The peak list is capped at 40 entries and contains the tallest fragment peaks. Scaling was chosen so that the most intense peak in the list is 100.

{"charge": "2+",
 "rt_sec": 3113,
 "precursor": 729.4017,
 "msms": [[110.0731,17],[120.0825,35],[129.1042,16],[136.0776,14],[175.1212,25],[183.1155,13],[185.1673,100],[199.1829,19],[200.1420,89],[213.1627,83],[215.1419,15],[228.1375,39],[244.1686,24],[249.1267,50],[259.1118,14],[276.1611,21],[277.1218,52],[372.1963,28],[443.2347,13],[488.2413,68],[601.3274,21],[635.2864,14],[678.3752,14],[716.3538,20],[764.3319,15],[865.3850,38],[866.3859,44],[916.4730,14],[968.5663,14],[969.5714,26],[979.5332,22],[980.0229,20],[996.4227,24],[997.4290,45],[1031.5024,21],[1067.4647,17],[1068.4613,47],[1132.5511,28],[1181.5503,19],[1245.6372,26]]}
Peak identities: [(276.16, "y2"), (488.24, "y4"), (601.33, "y5"), (716.35, "y6"), (916.47, "y8"), (1031.50, "y9"), (1132.55, "y10"), (1245.64, "y11"), (213.16, "b2"), (129.10, "y1-H2O"), (185.17, "a2")]
Candidate peptides:
  VILTDSIDLPDEK, confident
PTMs: none | Molecular formula: C64H108N14O24 | Calculated mass: 1456.7661 Da | Error: +15.6 ppm | Share of listed intensity explained: 34% | Backbone bonds with an ion: 8 of 12 | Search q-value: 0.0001 | Measured neutral mass: 1456.789 Da
Likely co-fragmented peptide: EFLAMTEEMAER (2+, m/z 728.84): y1 175.12, b2 277.12, y5 635.29, y6 764.33, y7 865.39, y8 996.42, y9 1067.46

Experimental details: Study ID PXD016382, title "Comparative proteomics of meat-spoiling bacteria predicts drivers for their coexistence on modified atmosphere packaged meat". Conditions of this sample: material: bacterial cells; medium: meat simulation medium; time: exponential growth phase. The proteins had been digested by trypsin. MS/MS on Q Exactive HF-X, fragmentation by HCD.